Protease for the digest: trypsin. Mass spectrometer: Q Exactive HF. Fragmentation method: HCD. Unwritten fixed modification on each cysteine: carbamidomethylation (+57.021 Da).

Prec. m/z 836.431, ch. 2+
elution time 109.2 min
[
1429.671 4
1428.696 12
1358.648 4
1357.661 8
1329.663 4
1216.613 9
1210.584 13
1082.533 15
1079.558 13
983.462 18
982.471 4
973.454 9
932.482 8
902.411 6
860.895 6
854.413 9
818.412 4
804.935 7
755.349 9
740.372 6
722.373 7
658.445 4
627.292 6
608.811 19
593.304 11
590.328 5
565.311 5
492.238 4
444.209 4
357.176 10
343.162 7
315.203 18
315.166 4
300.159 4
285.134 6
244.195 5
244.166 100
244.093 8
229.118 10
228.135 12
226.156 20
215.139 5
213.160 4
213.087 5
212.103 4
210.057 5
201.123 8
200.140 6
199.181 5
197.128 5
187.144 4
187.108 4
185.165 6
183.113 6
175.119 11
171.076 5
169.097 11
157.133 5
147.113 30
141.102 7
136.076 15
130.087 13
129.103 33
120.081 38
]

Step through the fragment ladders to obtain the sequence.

Neutral mass 1670.847 Da (precursor m/z 836.431, 2+).

Beginning at water plus a proton (19.018), read the y ions from the C-terminus:
y1 147.113: +128.095 = K
y2 244.166: +97.053 = P
y3 315.203: +71.037 = A
y5 590.328: +275.125 = a mass that would fit F + Q, or K + M(+15.99)
y(n) 932.482: +342.154 = a gap, not read here
y(n) 1079.558: +147.076 = F
y(n) 1216.613: +137.055 = H
Remainder from the last y ion to MH+: 455.24 = a gap, not read here

b series, read from the N-terminus, starting from a proton (1.007):
b2 229.118: +228.111 = a mass that would fit D + L/I, or E + V, or M + P
b3 300.159: +71.041 = A
b4 357.176: +57.017 = G
b6 593.304: +236.128 = a mass that would fit H + V
b7 740.372: +147.068 = F
b8 854.413: +114.041 = N
b9 983.462: +129.049 = E
b10 1082.533: +99.071 = V
b11 1210.584: +128.051 = Q
b12 1357.661: +147.077 = F
b13 1428.696: +71.035 = A
Last b -> MH+ - H2O (whole peptide): 225.15 = a mass that would fit K + P

Between the cleavages of b 357.176 and y 1216.613, by the precursor mass: 99.07 = V

Together the steps give [228.111 Da]AGVHFNEVQFAPK, with each open stretch written as its mass.

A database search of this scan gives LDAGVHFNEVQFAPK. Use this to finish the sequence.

LD weighs 228.111, for the gap of 228.111.
Peptide mass: 1670.842 Da (calculated).

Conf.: almost certain
Identified fragments: 120.08: immonium F; 129.10: y1-H2O; 130.09: y1-NH3; 141.10: AP-CO internal; 147.11: y1; 169.10: AP internal; 200.14: VQ-CO internal; 201.12: a2; 226.16: y2-H2O; 228.14: VQ internal; 229.12: b2; 244.09: NE internal; 244.17: y2; 285.13: HF internal; 300.16: b3; 315.20: y3; 343.16: NEV internal; 357.18: b4; 492.24: b9^2+; 565.31: a6; 590.33: y5; 593.30: b6; 608.81: y10^2+; 722.37: y13^2+; 740.37: b7; 854.41: b8; 932.48: y8; 983.46: b9; 1079.56: y9; 1082.53: b10; 1210.58: b11; 1216.61: y10; 1329.66: a12; 1357.66: b12; 1428.70: b13